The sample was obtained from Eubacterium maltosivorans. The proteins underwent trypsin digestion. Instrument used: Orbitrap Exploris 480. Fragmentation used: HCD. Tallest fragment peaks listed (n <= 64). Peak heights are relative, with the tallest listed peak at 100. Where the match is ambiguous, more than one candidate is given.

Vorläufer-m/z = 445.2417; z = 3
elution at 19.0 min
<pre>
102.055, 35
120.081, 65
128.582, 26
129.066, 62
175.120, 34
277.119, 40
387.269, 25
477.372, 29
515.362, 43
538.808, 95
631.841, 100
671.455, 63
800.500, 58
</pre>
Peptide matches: {"AGEFEEGVKVLR": "very high"}
Modified residues: none
Error: -0.4 ppm
Bonds covered: 8 of 11
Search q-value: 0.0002
Protein: Glutamine--tRNA ligase (CPZ25_004265, A0A4P9C544)
Protein positions: 163-174
Order not fixed by the main ion series: F4-E5, G7-V8, V10-L11
Labelled peaks: y(11)++ 631.84; y(9)++ 538.81; Imm-F 120.08; y(6) 671.46; b(2) 129.07; y(7) 800.50; y(4) 515.36; int EF 277.12; Imm-E 102.06; y(1) 175.12; y(3) 387.27